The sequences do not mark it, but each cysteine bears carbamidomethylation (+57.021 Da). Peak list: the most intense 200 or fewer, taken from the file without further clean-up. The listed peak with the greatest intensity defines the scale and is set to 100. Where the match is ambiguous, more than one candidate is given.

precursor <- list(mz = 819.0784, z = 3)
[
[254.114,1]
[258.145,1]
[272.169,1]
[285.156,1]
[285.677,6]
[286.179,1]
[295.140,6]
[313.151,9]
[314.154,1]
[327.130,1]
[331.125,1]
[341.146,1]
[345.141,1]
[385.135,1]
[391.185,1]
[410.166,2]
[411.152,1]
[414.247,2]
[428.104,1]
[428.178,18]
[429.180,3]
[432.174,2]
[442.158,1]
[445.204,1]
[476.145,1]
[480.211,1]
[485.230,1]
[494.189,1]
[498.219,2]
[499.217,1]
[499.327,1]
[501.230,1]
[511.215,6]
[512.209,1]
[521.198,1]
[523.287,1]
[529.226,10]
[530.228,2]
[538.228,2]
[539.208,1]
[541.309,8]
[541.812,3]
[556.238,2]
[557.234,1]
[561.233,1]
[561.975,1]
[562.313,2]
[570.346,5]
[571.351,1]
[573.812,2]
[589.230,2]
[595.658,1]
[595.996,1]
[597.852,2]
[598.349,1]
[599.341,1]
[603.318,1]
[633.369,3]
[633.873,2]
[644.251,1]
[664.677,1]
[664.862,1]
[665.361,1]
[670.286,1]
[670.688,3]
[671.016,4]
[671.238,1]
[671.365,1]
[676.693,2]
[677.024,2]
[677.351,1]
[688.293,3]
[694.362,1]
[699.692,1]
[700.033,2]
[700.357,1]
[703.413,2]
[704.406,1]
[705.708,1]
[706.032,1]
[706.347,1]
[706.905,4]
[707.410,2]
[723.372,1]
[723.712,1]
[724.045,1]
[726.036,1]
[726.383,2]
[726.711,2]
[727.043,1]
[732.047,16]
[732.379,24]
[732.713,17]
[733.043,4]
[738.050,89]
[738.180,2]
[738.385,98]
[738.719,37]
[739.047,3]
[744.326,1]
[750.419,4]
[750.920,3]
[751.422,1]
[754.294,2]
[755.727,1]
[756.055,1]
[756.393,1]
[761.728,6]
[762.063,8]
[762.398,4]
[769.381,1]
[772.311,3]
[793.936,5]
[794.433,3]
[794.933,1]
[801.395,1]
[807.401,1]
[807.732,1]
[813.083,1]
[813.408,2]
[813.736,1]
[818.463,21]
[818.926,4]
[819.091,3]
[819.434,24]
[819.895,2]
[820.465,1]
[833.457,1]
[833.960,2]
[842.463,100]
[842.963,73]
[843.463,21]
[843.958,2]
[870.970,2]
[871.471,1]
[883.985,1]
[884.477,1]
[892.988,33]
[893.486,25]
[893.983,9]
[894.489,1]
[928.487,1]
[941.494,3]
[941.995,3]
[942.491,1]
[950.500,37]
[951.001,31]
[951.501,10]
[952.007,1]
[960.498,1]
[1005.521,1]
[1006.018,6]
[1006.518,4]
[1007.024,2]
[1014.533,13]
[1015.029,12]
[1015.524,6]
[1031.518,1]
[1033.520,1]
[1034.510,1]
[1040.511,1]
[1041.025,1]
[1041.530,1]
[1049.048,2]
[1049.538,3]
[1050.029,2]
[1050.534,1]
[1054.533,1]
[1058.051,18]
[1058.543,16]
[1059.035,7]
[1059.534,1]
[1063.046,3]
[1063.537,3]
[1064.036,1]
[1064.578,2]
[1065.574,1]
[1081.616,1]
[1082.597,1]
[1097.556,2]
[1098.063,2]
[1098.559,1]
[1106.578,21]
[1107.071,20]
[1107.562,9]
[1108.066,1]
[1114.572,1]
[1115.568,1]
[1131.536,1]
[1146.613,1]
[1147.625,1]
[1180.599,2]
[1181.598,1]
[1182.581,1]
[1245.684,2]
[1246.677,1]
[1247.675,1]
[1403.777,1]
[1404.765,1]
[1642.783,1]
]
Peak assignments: 414.247 (y4), 570.346 (y5 +R), 285.677 (y5(2+)), 1081.616 (y10), 541.309 (y10(2+)), 597.852 (y11(2+) +L), 633.369 (y12(2+) +A), 706.905 (y13(2+) +F), 750.419 (y14(2+) +S), 793.936 (y15(2+) +S), 842.463 (y16(2+) +P), 892.988 (y17(2+) +T), 950.500 (y18(2+) +D), 1014.533 (y19(2+) +Q), 1058.051 (y20(2+) +S), 1106.578 (y21(2+) +P), 738.050 (y21(3+)), 761.728 (y22(3+) +A), 341.146 (b4), 428.178 (b5 +S), 556.238 (b6 +Q), 772.311 (b8 +DT), 1064.578 (y10-NH3), 833.457 (y16-H2O(2+)), 833.960 (y16-NH3(2+)), 883.985 (y17-H2O(2+)), 884.477 (y17-NH3(2+)), 941.494 (y18-H2O(2+)), 1005.521 (y19-H2O(2+)), 1006.018 (y19-NH3(2+)), 1049.048 (y20-H2O(2+)), 1049.538 (y20-NH3(2+)), 1097.556 (y21-H2O(2+)), 410.166 (b5-H2O), 538.228 (b6-H2O), 539.208 (b6-NH3), 754.294 (b8-H2O), 313.151 (a4), 813.083 (parent-H2O(3+)), 813.408 (parent-NH3(3+)), 327.130 (internal-QDT-H2O), 331.125 (internal-SQD), 345.141 (internal-QDT), 432.174 (internal-SQDT), 529.226 (internal-PSQDT), 603.318 (internal-PSSFAL), 286.179 (y5(2+) 13C), 314.154 (a4 13C), 429.180 (b5 13C), 530.228 (internal-PSQDT 13C), 541.812 (y10(2+) 13C), 571.351 (y5 13C), 598.349 (y11(2+) 13C), 633.873 (y12(2+) 13C), 707.410 (y13(2+) 13C), 738.385 (y21(3+) 13C), 738.719 (y21(3+) 13C2), 739.047 (y21(3+) 13C3), 750.920 (y14(2+) 13C), 751.422 (y14(2+) 13C2), 762.063 (y22(3+) 13C), 762.398 (y22(3+) 13C2), 794.433 (y15(2+) 13C), 794.933 (y15(2+) 13C2), 813.736 (parent-NH3(3+) 13C), 842.963 (y16(2+) 13C), 843.463 (y16(2+) 13C2), 843.958 (y16(2+) 13C3), 893.486 (y17(2+) 13C), 893.983 (y17(2+) 13C2), 894.489 (y17(2+) 13C3), 941.995 (y18-H2O(2+) 13C), 942.491 (y18-H2O(2+) 13C2), 951.001 (y18(2+) 13C), 951.501 (y18(2+) 13C2), 952.007 (y18(2+) 13C3), 1006.518 (y19-NH3(2+) 13C), 1007.024 (y19-NH3(2+) 13C2), 1015.029 (y19(2+) 13C), 1015.524 (y19(2+) 13C2), 1065.574 (y10-NH3 13C), 1098.063 (y21-H2O(2+) 13C), 1098.559 (y21-H2O(2+) 13C2), 1107.071 (y21(2+) 13C)
Proposed peptide: DGAPSQDTPSSFALPVVTDRPAAR
Conf.: confident
Modifications: none; Elemental formula: C105H167N31O37; Error: -0.2 ppm; Source protein: Molybdopterin oxidoreductase, iron-sulfur binding subunit (MXAN_6079, Q1CZF9); Organism: Myxococcus xanthus

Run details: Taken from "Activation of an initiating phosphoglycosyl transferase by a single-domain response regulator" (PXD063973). The sample under study is from Myxococcus xanthus DK 1622. Experimental condition: strain: DK1622 background; material: cells. Proteolysis: trypsin. MS instrument: Orbitrap Exploris 480 | fragmentation: HCD.